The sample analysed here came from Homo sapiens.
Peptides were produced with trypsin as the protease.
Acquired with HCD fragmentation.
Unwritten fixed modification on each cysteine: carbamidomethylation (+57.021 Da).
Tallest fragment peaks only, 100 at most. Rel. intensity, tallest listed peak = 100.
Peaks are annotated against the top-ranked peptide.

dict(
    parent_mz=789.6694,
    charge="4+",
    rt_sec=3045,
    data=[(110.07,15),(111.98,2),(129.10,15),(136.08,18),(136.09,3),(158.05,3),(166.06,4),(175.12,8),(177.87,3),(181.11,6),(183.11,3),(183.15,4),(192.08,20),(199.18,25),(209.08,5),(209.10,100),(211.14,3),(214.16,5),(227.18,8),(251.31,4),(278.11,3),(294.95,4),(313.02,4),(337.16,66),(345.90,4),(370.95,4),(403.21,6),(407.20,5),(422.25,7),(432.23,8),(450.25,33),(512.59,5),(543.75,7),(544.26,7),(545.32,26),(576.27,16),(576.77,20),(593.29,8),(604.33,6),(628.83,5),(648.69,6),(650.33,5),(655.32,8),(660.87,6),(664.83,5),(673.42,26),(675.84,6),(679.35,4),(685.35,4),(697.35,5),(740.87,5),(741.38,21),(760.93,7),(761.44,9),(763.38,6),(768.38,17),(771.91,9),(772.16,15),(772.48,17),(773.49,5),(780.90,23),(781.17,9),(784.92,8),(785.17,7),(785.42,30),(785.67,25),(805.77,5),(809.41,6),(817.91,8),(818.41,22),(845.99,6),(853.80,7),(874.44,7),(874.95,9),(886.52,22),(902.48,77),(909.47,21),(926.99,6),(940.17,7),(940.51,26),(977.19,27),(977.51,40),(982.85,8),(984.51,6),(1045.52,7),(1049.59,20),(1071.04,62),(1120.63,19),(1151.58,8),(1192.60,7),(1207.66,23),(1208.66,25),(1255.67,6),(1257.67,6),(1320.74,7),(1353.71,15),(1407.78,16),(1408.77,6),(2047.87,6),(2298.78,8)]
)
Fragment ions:
110.07 → imm(H)
136.08 → imm(Y)
175.12 → y1
181.11 → a2
183.15 → LP-CO internal
209.10 → b2
211.14 → LP internal
278.11 → YN internal
337.16 → b3
422.25 → a4
432.23 → y3
450.25 → b4
512.59 → b14+++
545.32 → y4
604.33 → b6
660.87 → y11++
673.42 → y5
741.38 → b7
760.93 → y13++
761.44 → y13++ iso1
768.38 → b14++
772.48 → y6
784.92 → parent-H2O++++
785.17 → parent-NH3++++
785.42 → parent-NH3++++ iso1
809.41 → b15-NH3++
817.91 → b15++
818.41 → b15++ iso1
845.99 → y15++
874.44 → b16++
886.52 → y7
902.48 → y24+++
940.17 → y25+++
940.51 → y25+++ iso1
982.85 → y26+++
1049.59 → y8
1120.63 → y9
1207.66 → y10
1208.66 → y10 iso1
1320.74 → y11
1353.71 → b25-NH3++
1407.78 → y12
Peptide call: AHQLPGHLTQEHDAVLSLSAYNVKLAWR via the M+1 peak, probability 0.80 / AHQLPGHLTQ[Deamidated]EHDAVLSLSAYNVKLAWR, probability 0.10
Species: Homo sapiens; Observed mass: 3154.648 Da (M+1 peak)